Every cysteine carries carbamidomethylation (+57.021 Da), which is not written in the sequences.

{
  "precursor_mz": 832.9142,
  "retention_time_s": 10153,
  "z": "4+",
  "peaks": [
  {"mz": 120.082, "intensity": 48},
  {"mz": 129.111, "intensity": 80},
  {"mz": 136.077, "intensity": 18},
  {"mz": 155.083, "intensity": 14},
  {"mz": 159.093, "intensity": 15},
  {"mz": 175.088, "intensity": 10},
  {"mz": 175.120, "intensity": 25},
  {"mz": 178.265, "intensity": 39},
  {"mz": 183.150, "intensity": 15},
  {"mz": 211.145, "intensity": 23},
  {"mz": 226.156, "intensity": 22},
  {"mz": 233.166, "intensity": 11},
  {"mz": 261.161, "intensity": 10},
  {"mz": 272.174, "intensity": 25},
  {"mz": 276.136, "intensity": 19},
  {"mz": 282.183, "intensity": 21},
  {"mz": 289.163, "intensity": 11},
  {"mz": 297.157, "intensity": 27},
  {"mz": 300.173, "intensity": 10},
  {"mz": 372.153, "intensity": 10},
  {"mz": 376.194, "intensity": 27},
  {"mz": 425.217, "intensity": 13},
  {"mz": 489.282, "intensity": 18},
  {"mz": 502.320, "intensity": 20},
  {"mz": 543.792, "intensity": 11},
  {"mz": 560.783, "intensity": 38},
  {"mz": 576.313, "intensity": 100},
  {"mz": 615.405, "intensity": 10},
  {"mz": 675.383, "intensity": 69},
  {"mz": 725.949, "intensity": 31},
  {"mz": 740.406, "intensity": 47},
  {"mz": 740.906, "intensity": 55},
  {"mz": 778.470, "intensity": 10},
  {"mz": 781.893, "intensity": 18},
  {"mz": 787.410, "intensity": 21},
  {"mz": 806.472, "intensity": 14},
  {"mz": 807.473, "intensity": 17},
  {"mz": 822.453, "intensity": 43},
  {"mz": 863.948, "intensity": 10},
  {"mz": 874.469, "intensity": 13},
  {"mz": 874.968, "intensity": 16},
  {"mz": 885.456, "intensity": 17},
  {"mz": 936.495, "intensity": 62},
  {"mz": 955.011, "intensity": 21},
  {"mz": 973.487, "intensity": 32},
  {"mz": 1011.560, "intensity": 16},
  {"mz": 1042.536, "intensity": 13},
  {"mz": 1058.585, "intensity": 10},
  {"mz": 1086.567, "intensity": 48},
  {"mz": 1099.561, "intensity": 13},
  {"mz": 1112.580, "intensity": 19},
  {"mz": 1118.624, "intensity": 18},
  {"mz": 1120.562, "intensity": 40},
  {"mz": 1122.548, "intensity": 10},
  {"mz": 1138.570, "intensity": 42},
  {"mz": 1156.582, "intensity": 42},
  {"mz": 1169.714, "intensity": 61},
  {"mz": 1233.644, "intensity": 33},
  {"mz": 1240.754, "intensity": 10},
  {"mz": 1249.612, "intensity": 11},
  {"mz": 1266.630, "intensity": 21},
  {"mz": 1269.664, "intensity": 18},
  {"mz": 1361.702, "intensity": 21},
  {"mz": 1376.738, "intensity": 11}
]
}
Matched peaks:
* 120.08 = Imm-F
* 159.09 = Imm-W
* 175.12 = y1
* 233.17 = internal LF-CO
* 261.16 = internal LF
* 276.14 = internal FQ
* 289.16 = y2
* 297.16 = internal PAQ
* 300.17 = internal IW
* 376.19 = y3
* 425.22 = internal PAQQ
* 489.28 = y4
* 543.79 = b10^2+
* 560.78 = y9-H2O^2+
* 576.31 = y5
* 675.38 = y6
* 781.89 = y13^2+
* 787.41 = b8
* 822.45 = y7
* 936.50 = y8
* 973.49 = b9
* 1058.59 = a10
* 1086.57 = b10
* 1120.56 = y9-H2O
* 1138.57 = y9
* 1233.64 = b11
* 1249.61 = y10-NH3
* 1266.63 = y10
* 1361.70 = b12
Interpretation: GTSTGNRIWLFQFNGSPAQQW(+15.99)NFVSLSNR
Certainty: 75%
Alternatives: another sequence or form, 25%

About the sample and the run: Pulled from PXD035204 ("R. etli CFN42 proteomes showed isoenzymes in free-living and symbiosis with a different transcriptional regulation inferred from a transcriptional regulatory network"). Sample source (organism): Rhizobium etli CFN 42. Conditions of this sample: strain: CFN42; material: bacteroids from root nodules; setting: symbiosis with Phaseolus vulgaris; time: 18 days post-inoculation. Protease for the digest: trypsin. Note that the data were acquired on LTQ with HCD fragmentation.